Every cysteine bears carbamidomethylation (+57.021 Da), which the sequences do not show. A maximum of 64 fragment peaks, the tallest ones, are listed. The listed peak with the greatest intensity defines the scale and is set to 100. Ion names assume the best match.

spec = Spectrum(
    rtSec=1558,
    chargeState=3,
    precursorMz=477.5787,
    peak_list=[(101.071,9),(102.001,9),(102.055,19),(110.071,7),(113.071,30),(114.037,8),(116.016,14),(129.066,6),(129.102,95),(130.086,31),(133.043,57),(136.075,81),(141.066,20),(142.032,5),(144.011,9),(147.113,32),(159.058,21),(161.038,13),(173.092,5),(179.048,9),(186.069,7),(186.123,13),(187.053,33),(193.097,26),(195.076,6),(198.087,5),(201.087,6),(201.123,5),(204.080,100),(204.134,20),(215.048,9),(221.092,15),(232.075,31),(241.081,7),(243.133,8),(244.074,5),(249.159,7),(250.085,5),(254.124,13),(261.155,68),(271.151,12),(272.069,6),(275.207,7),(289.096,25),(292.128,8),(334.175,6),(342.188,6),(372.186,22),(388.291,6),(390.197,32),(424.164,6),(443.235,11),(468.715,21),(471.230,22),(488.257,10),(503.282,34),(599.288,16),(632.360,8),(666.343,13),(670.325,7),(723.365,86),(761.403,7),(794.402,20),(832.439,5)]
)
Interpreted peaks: 147.113 is y1 | 275.207 is y2 | 388.291 is y3 | 632.360 is y5 | 761.403 is y6 | 832.439 is y7 | 271.151 is b2 | 342.188 is b3 | 471.230 is b4 | 599.288 is b5 | 670.325 is b6 | 129.102 is y1-H2O | 130.086 is y1-NH3 | 254.124 is b2-NH3 | 443.235 is a4 | 101.071 is immonium Q | 102.055 is immonium E
Putative peptide: NRAEQAEEDLKK
Confidence in the match: 90%
Modified residues: none
Chemical formula: C58H99N19O23
Theoretical neutral mass: 1429.7161 Da
Intensity explained: 24%
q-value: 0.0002
Measured neutral mass: 1429.714 Da
Residues the ladder does not order: N1-R2, E8-D9

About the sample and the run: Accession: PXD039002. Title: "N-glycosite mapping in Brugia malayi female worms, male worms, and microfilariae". organism=Brugia malayi. Digested with trypsin. How were the spectra acquired? On Q Exactive, using HCD.